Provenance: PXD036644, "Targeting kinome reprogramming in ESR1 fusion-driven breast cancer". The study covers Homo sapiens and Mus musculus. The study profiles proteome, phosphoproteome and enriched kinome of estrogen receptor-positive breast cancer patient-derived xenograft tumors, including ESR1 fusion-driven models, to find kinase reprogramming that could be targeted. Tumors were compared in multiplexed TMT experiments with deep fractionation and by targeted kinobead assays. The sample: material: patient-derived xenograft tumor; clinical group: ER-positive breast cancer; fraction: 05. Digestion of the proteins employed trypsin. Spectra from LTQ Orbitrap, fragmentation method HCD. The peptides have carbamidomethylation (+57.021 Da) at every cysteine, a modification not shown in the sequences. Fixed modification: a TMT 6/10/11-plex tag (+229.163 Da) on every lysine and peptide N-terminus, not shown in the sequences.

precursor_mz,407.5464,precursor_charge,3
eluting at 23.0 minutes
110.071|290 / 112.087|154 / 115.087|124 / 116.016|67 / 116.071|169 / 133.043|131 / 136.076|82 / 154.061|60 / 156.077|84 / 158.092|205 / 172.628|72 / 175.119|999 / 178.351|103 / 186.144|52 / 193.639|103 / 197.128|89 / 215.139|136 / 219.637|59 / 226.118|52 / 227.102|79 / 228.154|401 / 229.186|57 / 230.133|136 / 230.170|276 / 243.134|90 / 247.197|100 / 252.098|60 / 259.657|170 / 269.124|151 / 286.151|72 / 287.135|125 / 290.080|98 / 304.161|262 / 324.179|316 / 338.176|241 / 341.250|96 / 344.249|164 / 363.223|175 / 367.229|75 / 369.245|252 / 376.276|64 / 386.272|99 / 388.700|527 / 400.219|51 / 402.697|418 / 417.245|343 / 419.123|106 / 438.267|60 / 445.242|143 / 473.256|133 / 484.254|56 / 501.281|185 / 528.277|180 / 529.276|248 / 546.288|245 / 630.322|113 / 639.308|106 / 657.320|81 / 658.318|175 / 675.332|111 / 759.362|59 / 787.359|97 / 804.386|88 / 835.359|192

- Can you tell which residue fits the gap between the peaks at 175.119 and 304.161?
  The gap equals 129.042 and corresponds to glutamate (E), which has a residue mass of 129.043.

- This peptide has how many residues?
  A total of 7 residues.

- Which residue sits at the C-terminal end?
  Arginine [R].

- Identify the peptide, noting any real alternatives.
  {"RCEELER": "99%"}

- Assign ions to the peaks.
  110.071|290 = ? / 112.087|154 = immonium R-NH3 / 115.087|124 = ? / 116.016|67 = ? / 116.071|169 = ? / 133.043|131 = immonium C(cam) / 136.076|82 = ? / 154.061|60 = ? / 156.077|84 = ? / 158.092|205 = y1-NH3 / 172.628|72 = ? / 175.119|999 = y1 / 178.351|103 = ? / 186.144|52 = ? / 193.639|103 = b1++ / 197.128|89 = ? / 215.139|136 = internal EL-CO / 219.637|59 = ? / 226.118|52 = ? / 227.102|79 = ? / 228.154|401 = ? / 229.186|57 = ? / 230.133|136 = ? / 230.170|276 = cleaved tag / 243.134|90 = internal EL / 247.197|100 = ? / 252.098|60 = ? / 259.657|170 = ? / 269.124|151 = ? / 286.151|72 = y2-H2O / 287.135|125 = y2-NH3 / 290.080|98 = internal CE / 304.161|262 = y2 / 324.179|316 = ? / 338.176|241 = b3++ / 341.250|96 = ? / 344.249|164 = ? / 363.223|175 = ? / 367.229|75 = ? / 369.245|252 = ? / 376.276|64 = ? / 386.272|99 = b1 / 388.700|527 = ? / 400.219|51 = y3-NH3 / 402.697|418 = b4++ / 417.245|343 = y3 / 419.123|106 = internal CEE / 438.267|60 = ? / 445.242|143 = ? / 473.256|133 = ? / 484.254|56 = ? / 501.281|185 = ? / 528.277|180 = y4-H2O / 529.276|248 = b2-NH3 / 546.288|245 = y4 / 630.322|113 = ? / 639.308|106 = ? / 657.320|81 = y5-H2O / 658.318|175 = b3-NH3 / 675.332|111 = ? / 759.362|59 = ? / 787.359|97 = b4-NH3 / 804.386|88 = b4 / 835.359|192 = y6